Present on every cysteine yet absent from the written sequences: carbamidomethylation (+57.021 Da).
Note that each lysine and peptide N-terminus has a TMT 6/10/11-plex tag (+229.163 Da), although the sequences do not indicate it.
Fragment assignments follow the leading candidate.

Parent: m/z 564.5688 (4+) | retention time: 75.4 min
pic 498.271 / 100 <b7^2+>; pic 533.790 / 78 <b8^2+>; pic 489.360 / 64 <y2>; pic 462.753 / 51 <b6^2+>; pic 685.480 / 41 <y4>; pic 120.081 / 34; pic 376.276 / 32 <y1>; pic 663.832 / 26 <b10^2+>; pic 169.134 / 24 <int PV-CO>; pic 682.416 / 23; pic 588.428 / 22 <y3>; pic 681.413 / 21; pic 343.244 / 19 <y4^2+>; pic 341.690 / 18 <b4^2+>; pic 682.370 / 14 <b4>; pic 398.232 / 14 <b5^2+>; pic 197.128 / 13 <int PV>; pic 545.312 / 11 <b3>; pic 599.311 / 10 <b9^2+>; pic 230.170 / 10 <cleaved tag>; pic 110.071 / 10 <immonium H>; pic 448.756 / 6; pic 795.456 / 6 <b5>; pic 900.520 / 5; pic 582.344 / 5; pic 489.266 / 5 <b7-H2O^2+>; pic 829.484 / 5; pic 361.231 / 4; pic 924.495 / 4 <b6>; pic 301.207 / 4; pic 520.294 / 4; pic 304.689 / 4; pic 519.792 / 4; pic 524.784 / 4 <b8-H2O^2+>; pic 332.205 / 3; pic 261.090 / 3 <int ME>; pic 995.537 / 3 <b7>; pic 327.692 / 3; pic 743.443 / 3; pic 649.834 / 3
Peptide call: ISDHLEAAMEMIPVLK (99%)
Modifications: only the fixed ones | Chemical formula: C95[13C]8H173N21[15N]2O28S2 | Calculated mass: 2254.2471 Da | Precursor mass error: -0.4 ppm | Protein: Dimethylglycine dehydrogenase, mitochondrial (Dmgdh, Q9DBT9) | Location: 338-353 | Order taken from the database: I1-D3, M11-I12

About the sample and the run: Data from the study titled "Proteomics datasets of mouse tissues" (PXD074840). Organism: Mus musculus. Tissue lysis in RIPA, acetone precipitation, trypsin digestion, TMT11plex labelling, ZIC-HILIC glycopeptide enrichment; Vanquish Neo nanoLC, Orbitrap Exploris 240, DDA stepped HCD. The sample: strain: C57BL/6N; sex: male and female mixed in TMT set. The peptides come from proteins digested with trypsin. Instrument: Orbitrap Exploris 240; fragmentation: HCD.